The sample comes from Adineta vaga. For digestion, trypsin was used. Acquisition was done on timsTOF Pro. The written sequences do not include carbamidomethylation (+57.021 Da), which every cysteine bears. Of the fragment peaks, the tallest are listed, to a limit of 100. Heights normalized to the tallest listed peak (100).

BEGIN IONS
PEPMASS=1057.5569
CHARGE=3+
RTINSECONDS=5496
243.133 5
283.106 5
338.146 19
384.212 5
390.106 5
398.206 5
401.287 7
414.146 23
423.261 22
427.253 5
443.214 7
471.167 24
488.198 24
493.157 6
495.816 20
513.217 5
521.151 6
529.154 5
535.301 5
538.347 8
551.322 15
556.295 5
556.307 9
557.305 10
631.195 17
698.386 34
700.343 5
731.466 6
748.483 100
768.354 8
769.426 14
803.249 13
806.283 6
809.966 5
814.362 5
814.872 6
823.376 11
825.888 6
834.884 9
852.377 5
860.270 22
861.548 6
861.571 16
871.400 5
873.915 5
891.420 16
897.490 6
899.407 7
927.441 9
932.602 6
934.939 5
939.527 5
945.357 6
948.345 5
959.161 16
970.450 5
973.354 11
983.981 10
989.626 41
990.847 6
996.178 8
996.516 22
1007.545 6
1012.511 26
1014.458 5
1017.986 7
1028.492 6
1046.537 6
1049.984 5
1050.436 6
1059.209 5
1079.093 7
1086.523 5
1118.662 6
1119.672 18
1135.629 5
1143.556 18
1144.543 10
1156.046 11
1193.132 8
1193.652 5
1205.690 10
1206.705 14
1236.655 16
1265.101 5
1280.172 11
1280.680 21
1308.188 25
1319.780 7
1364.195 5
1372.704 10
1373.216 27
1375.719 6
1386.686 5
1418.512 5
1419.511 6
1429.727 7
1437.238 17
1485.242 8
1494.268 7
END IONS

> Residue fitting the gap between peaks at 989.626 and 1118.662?
Gap 129.036: glutamate (E), residue mass 129.043.

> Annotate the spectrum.
y3 +LLR at 401.287, y4 +H at 538.347, y6 +PI at 748.483, y7 +L at 861.571, y8 +A at 932.602, y9 +G at 989.626, y10 +E at 1118.662, y11 +S at 1205.690, y18++ at 1007.545, y25++ at 1308.188, y26++ +E at 1372.704, y27++ +E at 1437.238, y28+++ +I at 996.178, b4 at 427.253, b5 +E at 556.295, b7 +GS at 700.343, b11 at 1086.523, b16++ at 834.884, b17++ +L at 891.420, y6-NH3 at 731.466, y10-NH3++ at 551.322, y26-NH3++ at 1364.195, y28-NH3++ at 1485.242, b15-H2O++ at 768.354, b16-H2O++ at 825.888, b20-H2O++ at 1017.986, y28+++ M+1 at 996.516, y26++ M+1 at 1373.216

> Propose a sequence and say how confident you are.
{"AIIEEGSSDIAAHMQDLALSEGALPIHLLR": 0.99}